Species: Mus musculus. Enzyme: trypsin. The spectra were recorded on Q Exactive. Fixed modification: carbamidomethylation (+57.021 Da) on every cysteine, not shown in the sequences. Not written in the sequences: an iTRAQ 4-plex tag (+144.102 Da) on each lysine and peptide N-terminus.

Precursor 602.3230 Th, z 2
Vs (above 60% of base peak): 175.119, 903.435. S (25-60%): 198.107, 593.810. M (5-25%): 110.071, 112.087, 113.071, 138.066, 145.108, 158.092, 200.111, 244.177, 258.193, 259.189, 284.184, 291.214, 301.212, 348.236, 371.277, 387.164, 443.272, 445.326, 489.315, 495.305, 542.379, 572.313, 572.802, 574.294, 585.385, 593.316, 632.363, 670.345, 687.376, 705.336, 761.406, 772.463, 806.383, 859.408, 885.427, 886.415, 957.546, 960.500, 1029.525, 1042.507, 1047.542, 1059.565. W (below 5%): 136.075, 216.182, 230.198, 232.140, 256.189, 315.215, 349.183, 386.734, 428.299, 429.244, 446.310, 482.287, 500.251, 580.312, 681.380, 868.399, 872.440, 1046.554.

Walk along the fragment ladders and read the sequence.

Neutral precursor mass: 1202.631 Da, from m/z 602.3230 at charge 2+.

y ladder, read from the C-terminal end, beginning with water plus a proton (19.018):
y1 175.119: +156.101 = R
y 574.294: +399.175 = a gap, not read here
y 705.336: +131.042 = M
y 806.383: +101.047 = T
y 903.435: +97.052 = P
The gap from the last y ion to the whole peptide (MH+) is 300.20, which corresponds to R with the terminal +144.10

b ions: N-terminus first, starting mass one proton (1.007):
b1 301.212: +300.205 = R with the terminal +144.10
b 687.376: +386.164 = a gap, not read here
b 1029.525: +342.149 = a gap, not read here
Beyond the last b ion, up to the whole peptide (MH+, less water): 156.10 = R

The complement of y 574.294 lies 57.02 from b 687.376: G

Partial sequence: RPTMG<gap 342.149>R.

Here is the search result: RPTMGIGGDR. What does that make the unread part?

Gap 342.149 -> IGGD (342.154)
The peptide's calculated mass is 1202.631 Da.

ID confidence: 99%
Explained peaks: 175.119 = y1, 574.294 = y6, 705.336 = y7, 806.383 = y8, 903.435 = y9, 301.212 = b1, 687.376 = b5, 429.244 = b7++, 1029.525 = b9, 158.092 = y1-NH3, 387.164 = y4-NH3, 500.251 = y5-NH3, 885.427 = y9-H2O, 886.415 = y9-NH3, 482.287 = b3-NH3, 670.345 = b5-NH3, 593.316 = p-H2O++, 593.810 = p-NH3++, 112.087 = immonium R-NH3, 145.108 = cleaved tag